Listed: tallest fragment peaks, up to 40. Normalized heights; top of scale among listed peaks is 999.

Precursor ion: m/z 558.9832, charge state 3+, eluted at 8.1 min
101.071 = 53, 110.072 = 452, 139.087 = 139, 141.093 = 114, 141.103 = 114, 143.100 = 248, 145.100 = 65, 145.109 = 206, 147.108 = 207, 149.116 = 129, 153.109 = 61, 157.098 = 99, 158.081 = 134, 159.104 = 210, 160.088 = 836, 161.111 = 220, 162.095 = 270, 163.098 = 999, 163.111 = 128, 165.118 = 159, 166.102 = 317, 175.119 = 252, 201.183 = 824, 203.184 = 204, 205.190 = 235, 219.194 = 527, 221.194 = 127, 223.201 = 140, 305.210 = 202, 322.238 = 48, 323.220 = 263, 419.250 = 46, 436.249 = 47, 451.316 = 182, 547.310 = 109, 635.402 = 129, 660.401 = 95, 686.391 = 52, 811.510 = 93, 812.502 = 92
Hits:
- [iTRAQ8plex]-NQLHQDPSK[iTRAQ8plex] (0.90)
Modified residues: an iTRAQ 8-plex tag on the N-terminus and an iTRAQ 8-plex tag on K9 | Formula: C58[13C]14H119N21[15N]2O22 | Calculated mass: 1673.9310 Da | Precursor error: -2.0 ppm | Intensity explained: 14% | Cleavages seen: 5 of 8 | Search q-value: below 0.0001 | Order taken from the database: H4-D6, P7-S8
Peak labels: 451.316 [y1]; 635.402 [y3]; 419.250 [b1]; 547.310 [b2]; 660.401 [b3]; 101.071 [immonium Q]; 110.072 [immonium H]; 305.210 [intact tag]

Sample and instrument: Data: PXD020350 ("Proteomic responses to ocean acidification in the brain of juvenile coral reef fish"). Origin (species): Acanthochromis polyacanthus. Experimental condition: material: whole brain; time: juvenile, 5 weeks old; extract: protein, tryptic peptides, SCX fractionated; mixed channels: control and elevated CO2 (short-term, long-term, inter-generational) for sensitive and tolerant parental phenotypes. The protein sample was treated with trypsin for digestion. Instrument used: Q Exactive HF.